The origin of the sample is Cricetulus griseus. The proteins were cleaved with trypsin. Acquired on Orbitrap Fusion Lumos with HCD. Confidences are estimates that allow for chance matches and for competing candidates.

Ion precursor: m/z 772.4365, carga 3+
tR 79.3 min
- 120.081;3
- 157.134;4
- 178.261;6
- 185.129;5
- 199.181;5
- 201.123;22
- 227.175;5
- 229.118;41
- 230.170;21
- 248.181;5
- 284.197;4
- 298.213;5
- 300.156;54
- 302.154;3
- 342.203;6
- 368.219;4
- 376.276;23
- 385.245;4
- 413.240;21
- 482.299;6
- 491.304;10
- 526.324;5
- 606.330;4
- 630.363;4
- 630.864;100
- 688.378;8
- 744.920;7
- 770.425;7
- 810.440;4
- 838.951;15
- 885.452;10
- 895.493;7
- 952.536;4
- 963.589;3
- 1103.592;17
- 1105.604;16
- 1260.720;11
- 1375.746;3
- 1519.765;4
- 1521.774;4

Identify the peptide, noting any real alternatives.
DLAILLGMLDPAEK[+229.1629]DDK[+229.1629]
Confidence: confident

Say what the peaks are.
internal-LA-CO	157.134
internal-LA	185.129
internal-IL-CO	199.181
a2	201.123
internal-IL	227.175
b2	229.118
whole tag	230.170
internal-LLG	284.197
internal-LAI	298.213
b3	300.156
internal-LGM	302.154
y1	376.276
a4	385.245
b4	413.240
y4²⁺	482.299
y2	491.304
b5	526.324
y3	606.330
y7²⁺	630.864
y8²⁺	688.378
y9²⁺	744.920
internal-PAEK[+229.1629]D	770.425
y10²⁺	810.440
y11²⁺	838.951
internal-PAEK[+229.1629]DD	885.452
y12²⁺	895.493
y4	963.589
y7	1260.720
y8	1375.746

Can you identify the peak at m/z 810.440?
m/z 810.440 is assigned as y10²⁺, that is, the last 10 residues (MLDPAEKDDK), charge 2+.